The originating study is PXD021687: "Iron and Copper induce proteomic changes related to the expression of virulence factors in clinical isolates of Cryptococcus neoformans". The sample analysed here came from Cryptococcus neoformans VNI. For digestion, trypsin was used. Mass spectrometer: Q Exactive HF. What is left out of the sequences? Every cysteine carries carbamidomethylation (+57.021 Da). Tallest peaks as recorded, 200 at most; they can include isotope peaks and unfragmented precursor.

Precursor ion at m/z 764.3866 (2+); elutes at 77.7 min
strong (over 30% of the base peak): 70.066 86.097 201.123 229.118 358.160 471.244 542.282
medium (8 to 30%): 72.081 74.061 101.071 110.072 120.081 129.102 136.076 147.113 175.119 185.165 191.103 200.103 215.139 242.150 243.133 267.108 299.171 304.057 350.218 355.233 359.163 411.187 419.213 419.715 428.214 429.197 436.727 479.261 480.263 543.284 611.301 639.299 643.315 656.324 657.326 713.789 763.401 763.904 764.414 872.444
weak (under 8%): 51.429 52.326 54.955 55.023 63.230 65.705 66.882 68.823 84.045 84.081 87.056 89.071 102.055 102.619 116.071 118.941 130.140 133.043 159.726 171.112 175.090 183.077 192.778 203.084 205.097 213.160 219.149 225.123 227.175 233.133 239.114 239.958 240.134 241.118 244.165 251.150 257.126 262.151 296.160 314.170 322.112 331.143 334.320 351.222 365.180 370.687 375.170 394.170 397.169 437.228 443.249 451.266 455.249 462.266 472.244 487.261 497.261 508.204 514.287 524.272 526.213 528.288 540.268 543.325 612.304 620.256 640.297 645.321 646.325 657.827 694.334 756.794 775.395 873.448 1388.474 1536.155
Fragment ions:
175.119: y1
262.151: y2
462.266: y4
775.395: y7
872.444: y8
436.727: y8^2
229.118: b2
358.160: b3
471.244: b4
542.282: b5
656.324: b6
428.214: y8-NH3^2
524.272: b5-H2O
639.299: b6-NH3
201.123: a2
443.249: a4
514.287: a5
215.139: internal-IE-CO
225.123: internal-IE-H2O
243.133: internal-IE
296.160: internal-PPT
299.171: internal-LAN
314.170: internal-ELA
411.187: internal-PPTD
611.301: internal-PPTDSI
70.066: imm. P
74.061: imm. T
84.045: imm. E-H2O
86.097: imm. L/I
87.056: imm. N
102.055: imm. E
359.163: b3+i
437.228: y8^2+i
472.244: b4+i
543.284: b5+i
612.304: internal-PPTDSI+i
640.297: b6-NH3+i
873.448: y8+i
ID: DIELANPPTDSISR, confident, 99%
Molecular formula: C64H106N18O25 | Monoisotopic mass: 1526.7577 Da | Precursor mass error: +0.7 ppm | Backbone bonds with an ion: 9 of 13 | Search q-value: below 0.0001 | Species: Cryptococcus neoformans | Measured neutral mass: 1526.759 Da | Order not fixed by the main ion series: D1-I2, P8-D10, S11-I12